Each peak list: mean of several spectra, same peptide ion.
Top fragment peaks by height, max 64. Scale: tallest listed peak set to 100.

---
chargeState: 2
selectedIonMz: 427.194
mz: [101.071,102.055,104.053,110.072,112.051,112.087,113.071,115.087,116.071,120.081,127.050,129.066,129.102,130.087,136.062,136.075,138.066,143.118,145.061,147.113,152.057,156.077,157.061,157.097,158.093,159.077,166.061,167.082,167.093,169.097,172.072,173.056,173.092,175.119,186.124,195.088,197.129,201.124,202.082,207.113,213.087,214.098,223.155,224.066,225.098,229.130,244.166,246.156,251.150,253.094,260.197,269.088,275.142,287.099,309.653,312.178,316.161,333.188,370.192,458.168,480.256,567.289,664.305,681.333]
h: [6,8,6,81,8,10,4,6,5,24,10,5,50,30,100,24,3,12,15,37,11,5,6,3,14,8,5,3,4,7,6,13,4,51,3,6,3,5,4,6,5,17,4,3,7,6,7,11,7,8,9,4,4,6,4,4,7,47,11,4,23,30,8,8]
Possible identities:
1. DGNSFSAR (confidence 99%)
Theoretical neutral mass: 852.3726 Da
Intensity explained: 33%
Taxon: Escherichia coli
Residues whose order the peaks leave open: D1-G2
Ion assignments: y1+ 175.119, y2+ 246.156, y3+ 333.188, y4+ 480.256, y5+ 567.289, y6+ 681.333, b2+ 173.056, b3+ 287.099, y1-NH3+ 158.093, y2-NH3+ 229.130, y3-NH3+ 316.161, y5-H2O++ 275.142, y6-NH3+ 664.305, b3-H2O+ 269.088, a2+ 145.061, imm. R-NH3 112.087, imm. F 120.081

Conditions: Organism of origin: Escherichia coli. Frag. method: HCD.